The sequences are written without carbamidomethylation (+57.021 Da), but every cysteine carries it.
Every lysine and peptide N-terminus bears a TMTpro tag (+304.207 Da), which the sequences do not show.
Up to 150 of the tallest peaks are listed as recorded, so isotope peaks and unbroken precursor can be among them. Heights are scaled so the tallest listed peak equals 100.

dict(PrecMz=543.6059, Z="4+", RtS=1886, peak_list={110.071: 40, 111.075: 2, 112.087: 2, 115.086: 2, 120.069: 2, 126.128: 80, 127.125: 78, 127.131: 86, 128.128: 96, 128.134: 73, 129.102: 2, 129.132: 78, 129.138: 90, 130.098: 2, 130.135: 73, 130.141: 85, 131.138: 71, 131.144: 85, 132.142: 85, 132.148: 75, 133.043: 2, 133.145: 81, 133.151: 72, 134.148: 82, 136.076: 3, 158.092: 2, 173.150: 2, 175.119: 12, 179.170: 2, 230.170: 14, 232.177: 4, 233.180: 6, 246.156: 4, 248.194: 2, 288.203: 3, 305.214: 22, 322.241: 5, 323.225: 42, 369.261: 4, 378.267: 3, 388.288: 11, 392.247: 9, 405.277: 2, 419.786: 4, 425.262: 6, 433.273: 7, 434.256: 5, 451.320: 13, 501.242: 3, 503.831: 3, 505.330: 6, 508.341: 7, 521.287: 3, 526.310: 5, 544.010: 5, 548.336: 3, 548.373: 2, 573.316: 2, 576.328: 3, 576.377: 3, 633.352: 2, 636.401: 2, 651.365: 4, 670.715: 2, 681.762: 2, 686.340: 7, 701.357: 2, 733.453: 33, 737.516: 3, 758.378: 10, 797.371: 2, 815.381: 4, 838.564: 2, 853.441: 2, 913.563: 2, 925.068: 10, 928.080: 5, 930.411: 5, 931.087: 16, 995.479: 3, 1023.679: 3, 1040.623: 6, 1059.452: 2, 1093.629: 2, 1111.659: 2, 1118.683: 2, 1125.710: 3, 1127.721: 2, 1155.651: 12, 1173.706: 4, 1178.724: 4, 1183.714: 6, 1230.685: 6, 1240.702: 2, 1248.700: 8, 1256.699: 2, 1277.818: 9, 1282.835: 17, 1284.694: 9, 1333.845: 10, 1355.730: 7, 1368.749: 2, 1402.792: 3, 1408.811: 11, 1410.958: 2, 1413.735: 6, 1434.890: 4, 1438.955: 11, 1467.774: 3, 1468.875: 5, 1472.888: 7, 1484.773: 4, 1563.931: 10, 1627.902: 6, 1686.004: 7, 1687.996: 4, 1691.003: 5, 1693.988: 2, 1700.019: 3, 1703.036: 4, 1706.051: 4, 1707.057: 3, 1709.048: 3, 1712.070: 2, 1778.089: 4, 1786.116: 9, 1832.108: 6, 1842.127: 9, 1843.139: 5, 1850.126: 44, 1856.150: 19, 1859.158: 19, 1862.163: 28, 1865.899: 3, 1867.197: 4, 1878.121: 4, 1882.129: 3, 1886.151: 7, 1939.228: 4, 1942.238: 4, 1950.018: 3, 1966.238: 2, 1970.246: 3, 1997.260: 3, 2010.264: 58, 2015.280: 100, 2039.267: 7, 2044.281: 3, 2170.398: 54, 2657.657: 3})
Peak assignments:
  451.320 y1
  508.341 y2
  636.401 y3
  733.453 y4
  1333.845 y7
  1434.890 y8
  737.516 b1
  369.261 b1 2+
  838.564 b2
  419.786 b2 2+
  503.831 b4 2+
  1438.955 b5
  1410.958 a5
  305.214 tag ion
  126.128 tag reporter
  127.125 tag reporter
  127.131 tag reporter
  128.128 tag reporter
  128.134 tag reporter
  129.132 tag reporter
  129.138 tag reporter
  130.135 tag reporter
  130.141 tag reporter
  131.138 tag reporter
  131.144 tag reporter
  132.142 tag reporter
  132.148 tag reporter
  133.145 tag reporter
  133.151 tag reporter
  134.148 tag reporter
Proposed peptide: KTPAKPQGK, probability 90%
Modifications: only the fixed ones | Formula: C74[13C]28H175N17[15N]8O24 | Precursor error: +0.0 ppm | Matched intensity: 61% | Bond coverage: 7 of 8 | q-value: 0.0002 | Measured neutral mass: 2170.394 Da

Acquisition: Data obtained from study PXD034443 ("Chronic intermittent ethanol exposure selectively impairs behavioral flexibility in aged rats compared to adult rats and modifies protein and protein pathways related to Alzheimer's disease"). Sample source (organism): Rattus norvegicus. Recorded for this sample: material: hippocampus; time: young adult (8 weeks old at start); tmt mix: ethanol gavage and water gavage rats; fraction: 24. Protease for the digest: trypsin. Run on Q Exactive HF.